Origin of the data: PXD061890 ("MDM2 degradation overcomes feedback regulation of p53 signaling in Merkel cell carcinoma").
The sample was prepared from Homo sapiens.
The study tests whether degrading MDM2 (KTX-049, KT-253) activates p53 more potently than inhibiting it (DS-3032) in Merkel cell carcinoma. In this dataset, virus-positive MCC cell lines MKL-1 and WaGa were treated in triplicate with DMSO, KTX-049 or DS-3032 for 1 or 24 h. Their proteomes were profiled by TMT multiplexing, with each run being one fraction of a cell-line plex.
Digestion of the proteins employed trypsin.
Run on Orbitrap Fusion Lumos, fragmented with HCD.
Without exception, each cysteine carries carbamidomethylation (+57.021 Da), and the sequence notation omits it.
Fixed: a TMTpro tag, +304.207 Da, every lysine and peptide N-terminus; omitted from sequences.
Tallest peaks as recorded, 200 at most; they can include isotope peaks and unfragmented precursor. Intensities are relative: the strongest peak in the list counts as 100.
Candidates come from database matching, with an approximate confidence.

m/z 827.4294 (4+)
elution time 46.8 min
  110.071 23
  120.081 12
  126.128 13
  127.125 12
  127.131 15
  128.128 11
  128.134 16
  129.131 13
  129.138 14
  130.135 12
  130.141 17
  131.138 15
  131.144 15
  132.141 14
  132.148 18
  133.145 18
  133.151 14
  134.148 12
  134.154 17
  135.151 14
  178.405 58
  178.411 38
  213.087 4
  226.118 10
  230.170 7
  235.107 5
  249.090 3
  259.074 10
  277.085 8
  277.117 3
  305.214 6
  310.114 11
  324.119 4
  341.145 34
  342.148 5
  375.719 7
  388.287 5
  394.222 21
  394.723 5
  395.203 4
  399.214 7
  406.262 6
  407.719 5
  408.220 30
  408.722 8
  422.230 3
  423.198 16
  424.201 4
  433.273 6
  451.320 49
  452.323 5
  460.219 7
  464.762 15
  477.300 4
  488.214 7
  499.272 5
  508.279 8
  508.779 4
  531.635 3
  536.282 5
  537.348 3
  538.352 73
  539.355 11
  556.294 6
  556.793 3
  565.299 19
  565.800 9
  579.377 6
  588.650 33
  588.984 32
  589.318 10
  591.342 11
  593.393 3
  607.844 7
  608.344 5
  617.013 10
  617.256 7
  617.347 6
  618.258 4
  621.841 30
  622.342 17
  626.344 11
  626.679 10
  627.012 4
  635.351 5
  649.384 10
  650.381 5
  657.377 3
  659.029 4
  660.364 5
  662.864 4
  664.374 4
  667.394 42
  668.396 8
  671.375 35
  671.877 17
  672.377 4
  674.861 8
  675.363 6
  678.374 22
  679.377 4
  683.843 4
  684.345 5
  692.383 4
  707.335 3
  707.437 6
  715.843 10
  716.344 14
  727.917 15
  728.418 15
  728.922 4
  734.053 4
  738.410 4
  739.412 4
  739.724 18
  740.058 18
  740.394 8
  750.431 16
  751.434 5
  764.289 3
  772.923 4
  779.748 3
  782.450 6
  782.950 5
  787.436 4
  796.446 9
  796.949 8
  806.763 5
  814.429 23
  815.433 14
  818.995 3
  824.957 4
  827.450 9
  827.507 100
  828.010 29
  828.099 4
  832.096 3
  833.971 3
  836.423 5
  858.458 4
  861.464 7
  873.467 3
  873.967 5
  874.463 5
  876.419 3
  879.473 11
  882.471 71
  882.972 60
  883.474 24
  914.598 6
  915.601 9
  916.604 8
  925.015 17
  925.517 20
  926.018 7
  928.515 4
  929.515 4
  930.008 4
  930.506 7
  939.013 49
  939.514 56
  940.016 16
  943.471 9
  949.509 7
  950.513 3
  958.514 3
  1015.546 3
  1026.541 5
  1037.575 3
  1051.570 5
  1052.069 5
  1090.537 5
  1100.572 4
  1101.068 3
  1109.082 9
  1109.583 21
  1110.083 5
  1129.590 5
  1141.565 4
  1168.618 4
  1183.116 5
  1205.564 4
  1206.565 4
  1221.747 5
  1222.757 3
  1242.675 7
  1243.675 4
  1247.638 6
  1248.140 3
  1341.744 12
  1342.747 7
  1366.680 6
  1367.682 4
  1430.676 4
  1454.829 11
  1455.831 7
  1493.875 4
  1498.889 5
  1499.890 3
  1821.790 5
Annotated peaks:
110.071  H immonium
120.081  F immonium
126.128  reporter ion
127.125  reporter ion
127.131  reporter ion
128.128  reporter ion
128.134  reporter ion
129.131  reporter ion
129.138  reporter ion
130.135  reporter ion
130.141  reporter ion
131.138  reporter ion
131.144  reporter ion
132.141  reporter ion
132.148  reporter ion
133.145  reporter ion
133.151  reporter ion
134.148  reporter ion
134.154  reporter ion
135.151  reporter ion
226.118  PQ internal
249.090  EM[+15.9949]-CO internal
259.074  EM[+15.9949]-H2O internal
277.085  EM[+15.9949] internal
277.117  FE internal
305.214  cleaved tag
310.114  HGD internal
341.145  PQD internal
342.148  PQD internal iso1
375.719  y4-CH4SO++
399.214  b5-H2O++
406.262  b1
407.719  y4++
408.220  b5++
408.722  b5++ iso1
423.198  LHGD internal
424.201  LHGD internal iso1
451.320  y1
452.323  y1 iso1
464.762  b6++
477.300  b2
488.214  PQDF internal
499.272  b7-H2O++
508.279  b7++
508.779  b7++ iso1
538.352  y2
539.355  y2 iso1
556.294  b8-H2O++
556.793  b8-H2O++ iso1
565.299  b8++
565.800  b8++ iso1
588.650  b14+++
588.984  b14+++ iso1
589.318  b14+++ iso2
591.342  b3
617.256  PQDFE internal
618.258  PQDFE internal iso1
621.841  b9++
622.342  b9++ iso1
626.344  b15+++
626.679  b15+++ iso1
627.012  b15+++ iso2
649.384  y3-H2O
650.381  a4
660.364  b4-H2O
662.864  b10-NH3++
667.394  y3
668.396  y3 iso1
671.375  b10++
671.877  b10++ iso1
672.377  b10++ iso2
678.374  b4
679.377  b4 iso1
683.843  y9-CH4SO++
684.345  y9-CH4SO++ iso1
707.335  y9-NH3++
715.843  y9++
716.344  y9++ iso1
727.917  b11++
728.418  b11++ iso1
728.922  b11++ iso2
739.724  b18+++
740.058  b18+++ iso1
740.394  b18+++ iso2
750.431  y4-CH4SO
751.434  y4-CH4SO iso1
764.289  PQDFEM[+15.9949] internal
787.436  b12-H2O++
796.446  b12++
796.949  b12++ iso1
814.429  y4
815.433  y4 iso1
824.957  b13++
873.467  b14-H2O++
873.967  b14-H2O++ iso1
874.463  b14-H2O++ iso2
879.473  y5-CH4SO
882.471  b14++
882.972  b14++ iso1
883.474  b14++ iso2
928.515  b6
929.515  b6 iso1
930.506  b15-NH3++
939.013  b15++
939.514  b15++ iso1
940.016  b15++ iso2
943.471  y5
1015.546  b7
1026.541  y6-CH4SO
1051.570  b17++
1052.069  b17++ iso1
1090.537  y6
1100.572  b18-NH3++
1101.068  b18-NH3++ iso1
1109.082  b18++
1109.583  b18++ iso1
1110.083  b18++ iso2
1129.590  b8
1141.565  y7-CH4SO
1205.564  y7
1206.565  y7 iso1
1242.675  b9
1243.675  b9 iso1
1341.744  b10
1342.747  b10 iso1
1366.680  y9-CH4SO
1367.682  y9-CH4SO iso1
1430.676  y9
1454.829  b11
1455.831  b11 iso1
First choice: TANSHLSNLVLHGDIPQDFEM[+15.9949]ESK (prob. 0.99)
Molecular formula: C131[13C]14H230N34[15N]4O47S
Theoretical neutral mass: 3305.6847 Da
Precursor mass error: +1.1 ppm
Share of listed intensity explained: 74%
Backbone bonds with an ion: 22 of 23
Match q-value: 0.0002
Order not fixed by the main ion series: P16-Q17